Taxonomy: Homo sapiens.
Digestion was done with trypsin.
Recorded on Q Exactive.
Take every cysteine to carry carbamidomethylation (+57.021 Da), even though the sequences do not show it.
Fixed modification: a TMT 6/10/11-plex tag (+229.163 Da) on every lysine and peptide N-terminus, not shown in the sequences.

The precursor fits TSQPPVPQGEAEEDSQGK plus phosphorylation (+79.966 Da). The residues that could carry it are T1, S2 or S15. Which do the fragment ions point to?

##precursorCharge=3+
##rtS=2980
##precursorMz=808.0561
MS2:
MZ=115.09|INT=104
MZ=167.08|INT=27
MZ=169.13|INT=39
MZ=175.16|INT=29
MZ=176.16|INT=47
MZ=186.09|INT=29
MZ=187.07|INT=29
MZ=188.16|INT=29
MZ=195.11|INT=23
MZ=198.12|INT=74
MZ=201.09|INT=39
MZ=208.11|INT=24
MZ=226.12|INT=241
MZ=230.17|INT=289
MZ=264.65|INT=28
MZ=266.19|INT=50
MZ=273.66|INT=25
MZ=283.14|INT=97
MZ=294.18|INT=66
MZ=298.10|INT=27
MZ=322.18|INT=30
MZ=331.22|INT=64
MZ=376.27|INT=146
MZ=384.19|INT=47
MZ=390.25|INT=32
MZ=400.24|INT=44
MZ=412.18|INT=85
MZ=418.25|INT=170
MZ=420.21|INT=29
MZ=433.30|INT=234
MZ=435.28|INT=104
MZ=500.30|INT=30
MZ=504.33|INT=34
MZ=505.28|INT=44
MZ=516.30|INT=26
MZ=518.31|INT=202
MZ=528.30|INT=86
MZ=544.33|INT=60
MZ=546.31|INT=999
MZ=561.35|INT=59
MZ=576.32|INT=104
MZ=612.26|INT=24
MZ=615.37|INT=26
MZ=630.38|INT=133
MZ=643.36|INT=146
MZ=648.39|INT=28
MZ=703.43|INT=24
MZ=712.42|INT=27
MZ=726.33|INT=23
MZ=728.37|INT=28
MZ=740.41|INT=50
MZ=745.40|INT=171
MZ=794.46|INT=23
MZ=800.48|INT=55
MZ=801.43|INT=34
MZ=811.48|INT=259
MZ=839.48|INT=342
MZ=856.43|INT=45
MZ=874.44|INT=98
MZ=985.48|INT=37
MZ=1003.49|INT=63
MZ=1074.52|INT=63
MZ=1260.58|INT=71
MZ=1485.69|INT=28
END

The residue carrying it is S15: TSQPPVPQGEAEEDS[Phospho]QGK. With the modification on S15 there is a fit to b2 at 418.25, b3 at 546.31 and b6 at 839.48; with it on S2 there is not. b2 at 418.25, b3 at 546.31 and b6 at 839.48 can be explained by S15 but not by T1.

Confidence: 99%
Assigned peaks: 186.09 (internal QG), 187.07 (internal GE), 195.11 (internal PP), 198.12 (internal QP-CO), 201.09 (internal EA), 226.12 (internal QP), 230.17 (tag ion), 283.14 (internal PQG), 294.18 (internal PPV), 331.22 (b1), 376.27 (y1), 390.25 (a2), 400.24 (b2-H2O), 412.18 (internal PQGE), 418.25 (b2), 433.30 (y2), 518.31 (a3), 528.30 (b3-H2O), 544.33 (y3-NH3), 546.31 (b3), 561.35 (y3), 612.26 (internal PQGEAE), 615.37 (a4), 630.38 (y4-H3PO4), 643.36 (b4), 712.42 (a5), 740.41 (b5), 745.40 (y5-H3PO4), 811.48 (a6), 839.48 (b6), 874.44 (y6-H3PO4), 1003.49 (y7-H3PO4), 1074.52 (y8-H3PO4), 1260.58 (y10-H3PO4), 1485.69 (y12-H3PO4)